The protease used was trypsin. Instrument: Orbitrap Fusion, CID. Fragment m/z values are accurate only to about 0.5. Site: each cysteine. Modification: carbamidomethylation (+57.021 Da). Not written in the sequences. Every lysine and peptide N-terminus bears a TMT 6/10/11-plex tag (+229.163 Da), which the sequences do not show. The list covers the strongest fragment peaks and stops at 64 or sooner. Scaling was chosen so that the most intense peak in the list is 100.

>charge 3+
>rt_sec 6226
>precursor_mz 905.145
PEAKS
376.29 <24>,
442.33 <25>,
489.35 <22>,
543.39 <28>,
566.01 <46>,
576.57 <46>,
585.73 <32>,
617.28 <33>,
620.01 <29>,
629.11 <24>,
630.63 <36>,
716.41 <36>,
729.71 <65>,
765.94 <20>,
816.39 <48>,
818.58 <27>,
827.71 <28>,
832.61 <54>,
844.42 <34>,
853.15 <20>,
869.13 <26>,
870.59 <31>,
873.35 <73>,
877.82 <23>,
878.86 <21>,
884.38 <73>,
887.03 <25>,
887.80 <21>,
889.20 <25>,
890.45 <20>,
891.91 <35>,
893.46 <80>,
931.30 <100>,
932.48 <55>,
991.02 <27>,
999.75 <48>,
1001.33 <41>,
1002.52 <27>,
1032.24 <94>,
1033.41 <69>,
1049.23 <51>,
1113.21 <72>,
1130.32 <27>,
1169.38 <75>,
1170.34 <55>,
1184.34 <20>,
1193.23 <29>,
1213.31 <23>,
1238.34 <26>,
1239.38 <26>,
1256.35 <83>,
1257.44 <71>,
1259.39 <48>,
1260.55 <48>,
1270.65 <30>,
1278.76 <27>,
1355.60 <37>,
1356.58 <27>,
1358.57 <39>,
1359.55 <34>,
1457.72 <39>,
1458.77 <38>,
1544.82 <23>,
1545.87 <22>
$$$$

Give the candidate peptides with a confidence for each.
VLTWSGQEEVVSHTSQVQLSNR
Chance of being right: 99%
Not ruled out: -

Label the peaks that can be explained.
489.35 (y4); 617.28 (y5); 716.41 (y6); 844.42 (y7); 931.30 (y8); 1032.24 (y9); 1169.38 (y10); 1256.35 (y11); 629.11 (y11++); 1355.60 (y12); 1193.23 (y21++); 442.33 (b2); 543.39 (b3); 816.39 (b5); 873.35 (b6); 1001.33 (b7); 1130.32 (b8); 1259.39 (b9); 1358.57 (b10); 1457.72 (b11); 729.71 (b11++); 1544.82 (b12); 891.91 (b14++); 999.75 (b16++); 1049.23 (b17++); 1113.21 (b18++); 1213.31 (b20++); 1270.65 (b21++); 932.48 (y8 isotope); 1002.52 (b7 isotope); 1033.41 (y9 isotope); 1170.34 (y10 isotope); 1257.44 (y11 isotope); 1260.55 (b9 isotope); 1356.58 (y12 isotope); 1359.55 (b10 isotope); 1458.77 (b11 isotope); 1545.87 (b12 isotope)

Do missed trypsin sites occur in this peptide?
Missed sites: 0.

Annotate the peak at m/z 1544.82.
m/z 1544.82, ion b12, the first 12 residues (VLTWSGQEEVVS), charge 1+.

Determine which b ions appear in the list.
b2, b3, b5, b6, b7, b8, b9, b10, b11, b12, b14, b16, b17, b18, b20 and b21.

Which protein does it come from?
Ubiquitin-conjugating enzyme E2 variant 3 (UEVLD, Q8IX04), residues 354 to 375.